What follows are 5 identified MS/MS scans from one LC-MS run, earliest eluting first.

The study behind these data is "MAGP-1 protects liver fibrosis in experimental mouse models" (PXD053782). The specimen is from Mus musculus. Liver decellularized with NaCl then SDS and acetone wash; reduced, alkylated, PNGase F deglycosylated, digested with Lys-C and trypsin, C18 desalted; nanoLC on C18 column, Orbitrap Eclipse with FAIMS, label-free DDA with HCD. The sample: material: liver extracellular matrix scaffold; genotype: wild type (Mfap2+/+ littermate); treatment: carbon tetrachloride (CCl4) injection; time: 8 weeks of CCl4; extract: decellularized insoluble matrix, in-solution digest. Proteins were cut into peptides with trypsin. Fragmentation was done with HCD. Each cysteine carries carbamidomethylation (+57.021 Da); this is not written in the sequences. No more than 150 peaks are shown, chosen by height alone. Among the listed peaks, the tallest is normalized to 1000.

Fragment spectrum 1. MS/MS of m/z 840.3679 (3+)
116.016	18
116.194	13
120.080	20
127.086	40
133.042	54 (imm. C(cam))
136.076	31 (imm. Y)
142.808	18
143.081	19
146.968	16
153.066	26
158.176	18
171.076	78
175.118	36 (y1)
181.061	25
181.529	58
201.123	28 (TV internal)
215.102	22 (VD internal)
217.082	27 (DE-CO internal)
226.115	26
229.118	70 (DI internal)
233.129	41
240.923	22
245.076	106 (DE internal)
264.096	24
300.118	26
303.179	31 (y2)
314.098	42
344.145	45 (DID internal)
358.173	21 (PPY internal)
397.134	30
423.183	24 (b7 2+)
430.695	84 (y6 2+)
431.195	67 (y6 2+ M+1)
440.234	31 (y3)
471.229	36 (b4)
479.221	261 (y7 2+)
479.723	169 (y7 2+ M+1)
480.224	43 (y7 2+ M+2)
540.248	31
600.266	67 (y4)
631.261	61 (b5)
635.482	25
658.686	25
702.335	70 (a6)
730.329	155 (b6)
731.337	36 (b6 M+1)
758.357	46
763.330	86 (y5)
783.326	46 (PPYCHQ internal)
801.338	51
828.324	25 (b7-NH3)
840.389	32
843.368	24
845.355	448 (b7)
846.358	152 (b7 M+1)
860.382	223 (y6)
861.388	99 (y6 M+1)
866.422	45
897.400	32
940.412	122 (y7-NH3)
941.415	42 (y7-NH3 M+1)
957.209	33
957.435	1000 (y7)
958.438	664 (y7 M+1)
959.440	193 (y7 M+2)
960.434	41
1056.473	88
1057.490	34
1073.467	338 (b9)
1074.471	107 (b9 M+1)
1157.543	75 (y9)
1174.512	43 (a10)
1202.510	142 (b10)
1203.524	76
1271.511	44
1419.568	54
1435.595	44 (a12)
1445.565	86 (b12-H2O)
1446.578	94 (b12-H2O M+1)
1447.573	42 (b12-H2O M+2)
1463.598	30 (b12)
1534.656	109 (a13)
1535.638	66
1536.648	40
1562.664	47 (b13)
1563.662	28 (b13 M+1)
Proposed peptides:
- RGEQCVDIDECTVPPYCHQR | high
Monoisotopic mass: 2518.0788 Da | Explained intensity: 81%

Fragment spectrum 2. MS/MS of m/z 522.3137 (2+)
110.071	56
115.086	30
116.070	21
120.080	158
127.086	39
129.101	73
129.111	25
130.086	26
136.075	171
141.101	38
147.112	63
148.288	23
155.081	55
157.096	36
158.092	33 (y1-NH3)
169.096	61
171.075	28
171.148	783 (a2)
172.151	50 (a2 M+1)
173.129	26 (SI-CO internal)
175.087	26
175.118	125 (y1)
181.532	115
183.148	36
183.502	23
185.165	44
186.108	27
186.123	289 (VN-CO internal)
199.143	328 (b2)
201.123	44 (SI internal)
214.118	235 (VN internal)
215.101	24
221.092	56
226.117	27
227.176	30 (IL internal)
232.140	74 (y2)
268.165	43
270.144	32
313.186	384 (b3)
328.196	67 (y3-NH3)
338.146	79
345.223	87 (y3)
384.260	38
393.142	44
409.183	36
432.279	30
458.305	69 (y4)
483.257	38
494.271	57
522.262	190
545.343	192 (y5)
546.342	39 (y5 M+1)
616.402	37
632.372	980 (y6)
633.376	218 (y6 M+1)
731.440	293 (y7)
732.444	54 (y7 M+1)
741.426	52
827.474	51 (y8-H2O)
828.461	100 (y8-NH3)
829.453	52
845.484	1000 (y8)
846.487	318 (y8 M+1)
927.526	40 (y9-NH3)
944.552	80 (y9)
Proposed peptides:
- VVNVSSILGR | high
Monoisotopic mass: 1042.6135 Da | Explained intensity: 75%

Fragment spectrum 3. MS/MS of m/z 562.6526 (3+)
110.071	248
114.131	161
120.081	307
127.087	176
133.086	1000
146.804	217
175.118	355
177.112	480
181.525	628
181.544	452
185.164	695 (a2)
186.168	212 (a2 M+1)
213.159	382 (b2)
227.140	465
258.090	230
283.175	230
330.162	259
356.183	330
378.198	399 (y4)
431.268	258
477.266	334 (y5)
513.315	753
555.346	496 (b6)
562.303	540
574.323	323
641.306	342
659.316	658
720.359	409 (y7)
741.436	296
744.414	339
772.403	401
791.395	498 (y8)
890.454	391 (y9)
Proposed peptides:
- LVLTGAIQVADQVSSGK | fairly high
Monoisotopic mass: 1684.9359 Da | Explained intensity: 29%

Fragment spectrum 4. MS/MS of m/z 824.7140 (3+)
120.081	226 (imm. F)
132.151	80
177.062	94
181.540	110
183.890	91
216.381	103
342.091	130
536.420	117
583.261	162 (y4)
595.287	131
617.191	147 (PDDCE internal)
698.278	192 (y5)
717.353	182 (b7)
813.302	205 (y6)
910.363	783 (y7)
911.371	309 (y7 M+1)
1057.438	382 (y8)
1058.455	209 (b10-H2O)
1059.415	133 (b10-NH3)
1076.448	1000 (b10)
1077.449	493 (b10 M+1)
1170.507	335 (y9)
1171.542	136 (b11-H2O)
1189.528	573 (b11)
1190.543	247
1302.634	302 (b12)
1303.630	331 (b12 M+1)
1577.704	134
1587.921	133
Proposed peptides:
- DRTSGTVEDDLIIFPDDCEFK | fairly high
Monoisotopic mass: 2471.1162 Da | Explained intensity: 82%

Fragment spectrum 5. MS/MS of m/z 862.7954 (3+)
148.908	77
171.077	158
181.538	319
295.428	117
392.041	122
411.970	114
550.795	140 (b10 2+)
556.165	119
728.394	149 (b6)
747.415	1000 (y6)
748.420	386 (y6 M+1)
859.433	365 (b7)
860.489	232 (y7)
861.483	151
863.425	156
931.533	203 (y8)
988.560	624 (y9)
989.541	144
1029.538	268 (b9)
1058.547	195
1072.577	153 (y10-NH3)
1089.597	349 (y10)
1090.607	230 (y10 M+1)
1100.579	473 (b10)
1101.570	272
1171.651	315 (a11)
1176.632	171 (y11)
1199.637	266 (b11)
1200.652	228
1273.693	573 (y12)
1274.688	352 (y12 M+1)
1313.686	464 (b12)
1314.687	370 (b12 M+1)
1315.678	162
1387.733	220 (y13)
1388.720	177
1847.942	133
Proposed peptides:
- IREESLMLGAVNPSTGALPFQSLR | high
Monoisotopic mass: 2585.3636 Da | Explained intensity: 73%